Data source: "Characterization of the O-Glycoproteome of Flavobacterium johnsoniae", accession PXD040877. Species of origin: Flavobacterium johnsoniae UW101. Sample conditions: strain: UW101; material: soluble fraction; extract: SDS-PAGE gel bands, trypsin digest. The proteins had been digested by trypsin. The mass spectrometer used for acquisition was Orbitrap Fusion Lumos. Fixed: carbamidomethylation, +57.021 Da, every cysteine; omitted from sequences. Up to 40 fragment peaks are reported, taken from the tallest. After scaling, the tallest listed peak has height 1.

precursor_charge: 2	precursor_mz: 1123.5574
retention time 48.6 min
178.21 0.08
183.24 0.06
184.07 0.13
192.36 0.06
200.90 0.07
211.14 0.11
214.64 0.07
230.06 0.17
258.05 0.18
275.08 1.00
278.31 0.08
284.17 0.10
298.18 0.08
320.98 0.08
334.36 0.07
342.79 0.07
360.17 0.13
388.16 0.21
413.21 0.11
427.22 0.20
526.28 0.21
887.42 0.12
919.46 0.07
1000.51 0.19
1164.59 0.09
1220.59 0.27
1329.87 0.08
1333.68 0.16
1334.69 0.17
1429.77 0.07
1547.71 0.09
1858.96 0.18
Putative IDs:
1. CNIPLSEVLGYINNFVEHK (90%)
Modifications: only the fixed ones
Matched intensity: 72%
Source protein: KAP P-loop domain protein (Fjoh_3630, A5FDT3)
Residues: 136-154
Neutral mass: 2245.100 Da
Peak assignments: internal-IP at 211.14; b2-NH3 at 258.05; b2 at 275.08; y2 at 284.17; internal-PLS at 298.18; a3 at 360.17; b3 at 388.16; y3 at 413.21; internal-PLSE at 427.22; internal-PLSEV at 526.28; y7 at 887.42; y8 at 1000.51; y10 at 1220.59; y11 at 1333.68; y11+i at 1334.69; y16 at 1858.96